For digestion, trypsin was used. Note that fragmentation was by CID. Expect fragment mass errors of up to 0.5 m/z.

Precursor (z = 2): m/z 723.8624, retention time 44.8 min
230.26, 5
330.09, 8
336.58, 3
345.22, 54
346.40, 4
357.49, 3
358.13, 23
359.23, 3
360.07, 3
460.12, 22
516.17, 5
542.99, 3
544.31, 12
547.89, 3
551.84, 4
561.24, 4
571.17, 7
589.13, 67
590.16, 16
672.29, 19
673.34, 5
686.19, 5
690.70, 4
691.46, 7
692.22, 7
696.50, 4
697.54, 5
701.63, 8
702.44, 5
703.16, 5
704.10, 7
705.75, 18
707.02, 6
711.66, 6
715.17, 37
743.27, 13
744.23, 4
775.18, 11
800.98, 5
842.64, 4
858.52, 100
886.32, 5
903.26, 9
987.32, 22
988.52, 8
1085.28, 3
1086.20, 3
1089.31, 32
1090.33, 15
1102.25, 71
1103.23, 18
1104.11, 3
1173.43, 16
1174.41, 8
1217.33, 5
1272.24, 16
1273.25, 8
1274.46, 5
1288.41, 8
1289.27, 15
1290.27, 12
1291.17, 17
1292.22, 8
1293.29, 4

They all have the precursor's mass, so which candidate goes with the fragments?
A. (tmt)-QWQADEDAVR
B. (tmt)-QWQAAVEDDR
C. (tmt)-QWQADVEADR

(tmt)-QWQADEDAVR, labeled A. Matched b and y ions stand at 16 for A, 9 for B and 12 for C.

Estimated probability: 99%
Annotated peaks:
345.22 → y3 +AVR
460.12 → y4 +D
589.13 → y5 +E
704.10 → y6 +D
775.18 → y7 +A
903.26 → y8 +Q
1089.31 → y9 +W
358.13 → b1 +(tmt)-Q
544.31 → b2 +W
672.29 → b3 +Q
743.27 → b4 +A
987.32 → b6 +DE
1102.25 → b7 +D
1173.43 → b8 +A
571.17 → y5-H2O
686.19 → y6-H2O
886.32 → y8-NH3
1085.28 → b7-NH3
330.09 → a1
516.17 → a2
715.17 → p-H2O++
359.23 → b1 iso1
590.16 → y5 iso1
673.34 → b3 iso1
744.23 → b4 iso1
1090.33 → y9 iso1
1103.23 → b7 iso1
1174.41 → b8 iso1